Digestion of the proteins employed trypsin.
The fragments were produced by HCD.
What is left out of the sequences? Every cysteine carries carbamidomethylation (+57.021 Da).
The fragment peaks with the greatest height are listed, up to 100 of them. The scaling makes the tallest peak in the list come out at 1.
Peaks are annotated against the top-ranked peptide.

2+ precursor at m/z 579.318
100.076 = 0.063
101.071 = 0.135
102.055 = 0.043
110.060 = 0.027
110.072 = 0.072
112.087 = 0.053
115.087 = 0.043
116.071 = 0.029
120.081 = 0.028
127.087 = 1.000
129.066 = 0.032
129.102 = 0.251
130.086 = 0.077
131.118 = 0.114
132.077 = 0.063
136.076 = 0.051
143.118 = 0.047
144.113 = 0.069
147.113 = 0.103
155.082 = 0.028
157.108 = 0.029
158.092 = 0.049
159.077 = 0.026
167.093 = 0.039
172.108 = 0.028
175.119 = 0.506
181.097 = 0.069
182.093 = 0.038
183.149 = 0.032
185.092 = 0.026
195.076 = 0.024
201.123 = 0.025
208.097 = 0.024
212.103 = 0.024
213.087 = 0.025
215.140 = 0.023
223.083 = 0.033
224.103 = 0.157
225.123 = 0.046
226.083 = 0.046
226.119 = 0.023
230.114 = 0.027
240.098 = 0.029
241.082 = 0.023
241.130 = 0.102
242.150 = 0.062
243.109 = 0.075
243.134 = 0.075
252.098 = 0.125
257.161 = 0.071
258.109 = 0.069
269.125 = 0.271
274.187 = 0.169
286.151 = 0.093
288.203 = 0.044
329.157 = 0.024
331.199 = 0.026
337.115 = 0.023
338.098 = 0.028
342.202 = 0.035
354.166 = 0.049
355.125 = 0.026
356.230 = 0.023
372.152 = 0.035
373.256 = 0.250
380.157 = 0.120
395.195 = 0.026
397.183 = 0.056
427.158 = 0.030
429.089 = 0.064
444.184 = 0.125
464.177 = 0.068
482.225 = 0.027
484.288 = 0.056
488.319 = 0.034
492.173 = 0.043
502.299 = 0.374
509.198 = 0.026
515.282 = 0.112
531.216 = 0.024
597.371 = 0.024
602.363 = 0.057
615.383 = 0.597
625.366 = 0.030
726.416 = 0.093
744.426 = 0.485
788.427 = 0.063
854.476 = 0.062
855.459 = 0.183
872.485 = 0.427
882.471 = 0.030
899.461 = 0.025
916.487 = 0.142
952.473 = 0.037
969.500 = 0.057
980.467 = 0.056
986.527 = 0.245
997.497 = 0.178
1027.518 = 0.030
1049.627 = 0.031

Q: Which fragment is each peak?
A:
175.119: y1
274.187: y2
373.256: y3
502.299: y4
615.383: y5
744.426: y6
872.485: y7
986.527: y8
172.108: b1
286.151: b2
157.108: y1-H2O
158.092: y1-NH3
257.161: y2-NH3
356.230: y3-NH3
484.288: y4-H2O
597.371: y5-H2O
726.416: y6-H2O
854.476: y7-H2O
855.459: y7-NH3
969.500: y8-NH3
269.125: b2-NH3
397.183: b3-NH3
144.113: a1
215.140: int(EL-CO)
225.123: int(EL-H2O)
230.114: int(QE-CO)
240.098: int(QE-H2O)
243.109: int(NQ)
243.134: int(EL)
258.109: int(QE)
342.202: int(LEV)
372.152: int(NQE)
101.071: Q immonium
102.055: E immonium
112.087: R-NH3 immonium

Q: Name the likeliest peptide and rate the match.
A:
  [Carbamyl]-KNQELEVVR, confident